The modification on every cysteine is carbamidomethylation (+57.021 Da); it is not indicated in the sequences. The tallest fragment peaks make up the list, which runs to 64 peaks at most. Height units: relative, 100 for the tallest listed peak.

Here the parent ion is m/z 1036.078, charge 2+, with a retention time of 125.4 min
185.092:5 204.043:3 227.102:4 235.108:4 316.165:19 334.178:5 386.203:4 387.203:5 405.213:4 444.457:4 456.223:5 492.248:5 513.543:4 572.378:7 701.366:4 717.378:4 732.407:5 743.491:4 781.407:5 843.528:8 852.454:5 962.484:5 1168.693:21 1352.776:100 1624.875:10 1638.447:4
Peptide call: VSFLGSQPSPEVTAVAQLLK, probability 0.90
Formula: C94H155N23O29
Bonds covered: 6 of 19
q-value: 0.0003
From protein: COMM domain-containing protein 5 (Commd5, Q9ERR2)
Taxon: Rattus norvegicus
Fragment ions:
y13: 1352.776
y11: 1168.693
b3-18: 316.165
y16: 1624.875
y8: 843.528
y5: 572.378
PS internal: 185.092
y14-17^2: 732.407
b3: 334.178
SF internal: 235.108
b7-18: 701.366
LGSQ internal: 386.203
PE internal: 227.102
SFLG internal: 405.213

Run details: The origin of the sample is Rattus norvegicus. The study tests whether the 2-phenyloxazole compound PHOX15, which inhibits tau aggregation and the tau kinases GSK3β and Cdk5, changes protein levels and phosphorylation in neuronal cells. Neuronally differentiated rat PC12 cells were treated with PHOX15 or DMSO carrier and analysed by label-free proteomics and TiO2-enriched phosphoproteomics. Protein digestion was performed with trypsin. MS/MS acquired on Q Exactive.